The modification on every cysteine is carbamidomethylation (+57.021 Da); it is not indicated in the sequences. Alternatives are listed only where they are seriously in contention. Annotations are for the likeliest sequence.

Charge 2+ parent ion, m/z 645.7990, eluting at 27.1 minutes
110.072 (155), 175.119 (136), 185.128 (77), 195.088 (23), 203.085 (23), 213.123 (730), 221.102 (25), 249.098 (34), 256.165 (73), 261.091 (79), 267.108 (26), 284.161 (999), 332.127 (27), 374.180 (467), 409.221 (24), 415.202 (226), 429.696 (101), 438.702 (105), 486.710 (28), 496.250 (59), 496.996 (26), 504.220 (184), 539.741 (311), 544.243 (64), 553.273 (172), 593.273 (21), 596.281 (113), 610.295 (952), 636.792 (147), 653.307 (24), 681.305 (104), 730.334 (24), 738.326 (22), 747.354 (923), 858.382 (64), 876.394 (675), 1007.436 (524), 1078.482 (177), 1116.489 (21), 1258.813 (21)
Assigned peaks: y1 +R (175.119) | y3 +YA (409.221) | y4 +S (496.250) | y5 +G (553.273) | y6 +G (610.295) | y7 +H (747.354) | y7++ (374.180) | y8 +E (876.394) | y8++ (438.702) | y9 +M (1007.436) | y9++ (504.220) | y10 +A (1078.482) | y10++ (539.741) | y11++ +L (596.281) | b2 +[Acetyl]-GL (213.123) | b3 +A (284.161) | b4 +M (415.202) | b5 +E (544.243) | b6 +H (681.305) | b7 +G (738.326) | b11 (1116.489) | y6-NH3 (593.273) | y7-NH3 (730.334) | y8-H2O (858.382) | y8-H2O++ (429.696) | a2 (185.128) | a3 (256.165) | a6 (653.307) | precursor-H2O++ (636.792) | HG internal (195.088) | AM internal (203.085) | EH-H2O internal (249.098) | ME internal (261.091) | EH internal (267.108) | AME internal (332.127) | imm. H (110.072)
Proposed sequence: [Acetyl]-GLAMEHGGSYAR - 99%
Mods: acetylation on the N-terminus; Formula: C54H83N17O18S; Precursor mass error: +0.9 ppm; Cleavages seen: 10 of 11; Protein: Plasmalemma vesicle-associated protein (PLVAP, Q9BX97); Location: 2-13; Taxon: Homo sapiens; Neutral mass: 1289.583 Da; Residues the ladder does not order: Y10-A11

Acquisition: The sample was sourced from Homo sapiens. Digestion enzyme: trypsin. Spectra were acquired by HCD fragmentation.